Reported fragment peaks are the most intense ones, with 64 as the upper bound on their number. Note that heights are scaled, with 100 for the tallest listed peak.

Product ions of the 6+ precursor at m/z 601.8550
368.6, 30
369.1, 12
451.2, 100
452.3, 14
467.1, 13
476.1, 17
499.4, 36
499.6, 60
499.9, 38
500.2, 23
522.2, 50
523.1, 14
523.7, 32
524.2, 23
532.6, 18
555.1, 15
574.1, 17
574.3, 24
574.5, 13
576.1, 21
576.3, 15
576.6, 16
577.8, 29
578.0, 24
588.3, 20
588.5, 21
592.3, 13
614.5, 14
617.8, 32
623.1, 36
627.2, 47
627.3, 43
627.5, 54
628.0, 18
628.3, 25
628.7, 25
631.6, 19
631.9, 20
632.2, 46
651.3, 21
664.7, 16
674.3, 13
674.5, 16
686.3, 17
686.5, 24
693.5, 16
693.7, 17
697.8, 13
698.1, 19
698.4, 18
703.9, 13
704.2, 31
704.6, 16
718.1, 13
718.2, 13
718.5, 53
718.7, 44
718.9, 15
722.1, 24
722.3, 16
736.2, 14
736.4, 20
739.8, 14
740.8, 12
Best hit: (tmtpro)-NGFIQSLK(tmtpro)DDPSVSK(tmtpro)EILAEAK(tmtpro) [probable]
Modifications: a TMTpro tag on the N-terminus, a TMTpro tag on K8, a TMTpro tag on K15 and a TMTpro tag on K22; Chemical formula: C137[13C]28H273N31[15N]8O48; Calculated mass: 3605.0822 Da; Bonds covered: 8 of 21; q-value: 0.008; Residues the ladder does not order: N1-G2, Q5-D10, P11-L18
Fragment matches: 451.2 -> y_1, 452.3 -> y_1 M+1, 476.1 -> b_2, 522.2 -> y_2, 523.1 -> y_2 M+1, 623.1 -> b_3, 627.5 -> y_12^3, 651.3 -> y_3, 722.3 -> y_4, 736.4 -> b_4

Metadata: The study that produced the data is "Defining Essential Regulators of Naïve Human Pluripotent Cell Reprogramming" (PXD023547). The sample analysed here came from Homo sapiens. The study identifies regulators of human primed-to-naïve pluripotent stem cell reprogramming using a genome-wide CRISPR screen. The mass spectrometry part uses qPLEX-RIME to compare chromatin-bound interactors of the PRC1.3 subunit PCGF3 in primed cells, primed cells after 48 hours in 5i/L/A reprogramming medium, naïve cells and primed cells lacking PCGF3/5, multiplexed with TMT 16-plex. Sample conditions: material: pluripotent stem cell chromatin; extract: anti-PCGF3+5 chromatin immunoprecipitation (RIME). The sample was digested using trypsin. The mass spectrometer used was Orbitrap Fusion Lumos, with CID as the fragmentation method. Low-resolution MS/MS; allow 0.5 m/z on fragment masses.